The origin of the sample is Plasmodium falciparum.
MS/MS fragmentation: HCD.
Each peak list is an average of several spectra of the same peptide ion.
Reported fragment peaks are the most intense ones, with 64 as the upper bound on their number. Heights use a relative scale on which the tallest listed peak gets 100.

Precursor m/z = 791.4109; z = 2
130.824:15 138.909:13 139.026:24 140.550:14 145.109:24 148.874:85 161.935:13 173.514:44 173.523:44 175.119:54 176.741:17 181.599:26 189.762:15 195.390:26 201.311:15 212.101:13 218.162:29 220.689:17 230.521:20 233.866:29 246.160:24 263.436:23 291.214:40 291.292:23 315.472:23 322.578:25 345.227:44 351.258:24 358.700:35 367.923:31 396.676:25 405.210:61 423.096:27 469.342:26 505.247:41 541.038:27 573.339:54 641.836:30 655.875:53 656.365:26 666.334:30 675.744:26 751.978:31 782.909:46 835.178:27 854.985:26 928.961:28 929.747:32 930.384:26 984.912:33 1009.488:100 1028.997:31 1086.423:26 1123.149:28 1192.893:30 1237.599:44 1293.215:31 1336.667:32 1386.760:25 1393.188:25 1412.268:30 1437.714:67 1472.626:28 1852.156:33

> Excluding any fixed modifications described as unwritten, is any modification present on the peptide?
Yes. On the peptide: an iTRAQ 4-plex tag on the N-terminus, carbamidomethylation on C6 and an iTRAQ 4-plex tag on K7.

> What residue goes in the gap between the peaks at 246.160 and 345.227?
The observed gap, 99.067, agrees with the residue mass of valine (V), 99.068.

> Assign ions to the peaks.
y1 175.119; y3 405.210; y7 1009.488; y7^2+ 505.247; y9 1237.599; y10 1336.667; b1 246.160; b2 345.227; b4 573.339; a1 218.162; intact tag 145.109

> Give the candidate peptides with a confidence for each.
(+144.10)-TVIDGC(+57.02)K(+144.10)DTER, near certain, 99%